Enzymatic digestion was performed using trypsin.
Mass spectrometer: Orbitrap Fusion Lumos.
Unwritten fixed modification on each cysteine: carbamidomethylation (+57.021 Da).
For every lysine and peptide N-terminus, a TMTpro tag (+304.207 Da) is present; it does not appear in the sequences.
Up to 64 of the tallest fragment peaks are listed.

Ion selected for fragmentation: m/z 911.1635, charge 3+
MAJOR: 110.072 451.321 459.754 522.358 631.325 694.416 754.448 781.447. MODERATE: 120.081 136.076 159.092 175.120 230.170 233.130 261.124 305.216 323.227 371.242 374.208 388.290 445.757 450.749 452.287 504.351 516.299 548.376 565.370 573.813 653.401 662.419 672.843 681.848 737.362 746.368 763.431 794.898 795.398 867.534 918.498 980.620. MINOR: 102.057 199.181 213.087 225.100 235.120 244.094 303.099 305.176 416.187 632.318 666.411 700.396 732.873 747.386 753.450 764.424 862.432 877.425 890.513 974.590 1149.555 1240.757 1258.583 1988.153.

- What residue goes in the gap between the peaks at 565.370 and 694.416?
  The step is 129.046; glutamate (E) has residue mass 129.043 and matches it.

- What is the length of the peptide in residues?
  The peptide is 18 residues long.

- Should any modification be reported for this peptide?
  No reportable modification.

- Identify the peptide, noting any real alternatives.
  FLESHLDDTEPYLLTMAK - 0.99

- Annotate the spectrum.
  imm. E: 102.057
imm. H: 110.072
imm. F: 120.081
imm. Y: 136.076
int. SH: 225.100
int. PY-CO: 233.130
int. PY: 261.124
cleaved tag: 305.216
int. PYL: 374.208
b5-H2O²⁺: 450.749
y1: 451.321
b1: 452.287
b5²⁺: 459.754
y2-H2O: 504.351
b6²⁺: 516.299
y2: 522.358
b2: 565.370
b7²⁺: 573.813
b8²⁺: 631.325
y3: 653.401
a3: 666.411
b9-H2O²⁺: 672.843
b9²⁺: 681.848
b3: 694.416
b10-H2O²⁺: 737.362
b10²⁺: 746.368
a4: 753.450
y4: 754.448
b4-H2O: 763.431
b4: 781.447
b11²⁺: 794.898
b11²⁺+i: 795.398
y5: 867.534
a5: 890.513
b5: 918.498
y6: 980.620

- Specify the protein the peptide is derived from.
  Telomeric repeat-binding factor 2 (Terf2, O35144), residues 269 to 286.

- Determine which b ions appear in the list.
  b1, b2, b3, b4, b5, b6, b7, b8, b9, b10 and b11.

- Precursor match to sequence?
  Calculated m/z 911.1551 implies an error of +9.2 ppm.